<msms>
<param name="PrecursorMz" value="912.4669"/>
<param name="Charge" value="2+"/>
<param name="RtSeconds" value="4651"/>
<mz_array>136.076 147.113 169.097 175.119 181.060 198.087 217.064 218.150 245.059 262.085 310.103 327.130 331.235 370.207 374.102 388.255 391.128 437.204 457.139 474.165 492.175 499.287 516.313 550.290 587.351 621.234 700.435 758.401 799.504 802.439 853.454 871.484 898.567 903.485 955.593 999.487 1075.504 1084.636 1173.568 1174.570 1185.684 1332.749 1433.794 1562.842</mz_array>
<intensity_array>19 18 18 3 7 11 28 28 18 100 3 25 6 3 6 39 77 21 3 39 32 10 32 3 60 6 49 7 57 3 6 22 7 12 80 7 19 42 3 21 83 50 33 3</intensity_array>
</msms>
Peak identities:
ion	m/z
y1 +K	147.113
y2 +A	218.150
y3 +L	331.235
y4 +G	388.255
y5 +Q	516.313
y6 +A	587.351
y7 +L	700.435
y8 +V	799.504
y9 +V	898.567
y10 +G	955.593
y11 +E	1084.636
y12 +T	1185.684
y5-NH3	499.287
b5-H2O	621.234
internal LAQG	370.207
Imm-Y	136.076
Possible sequences: {"MNETYTEGVVLAQGLAK": "99%"}
Modified residues: none
Chemical formula: C79H130N20O27S
Precursor error: +3.1 ppm
Intensity explained: 48%
Backbone bonds with an ion: 12 of 16
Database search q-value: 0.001
Neutral mass: 1822.919 Da
Stretches of unproven order: M1-Y5

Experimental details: Proteins were digested with trypsin. Spectrometer: Q Exactive.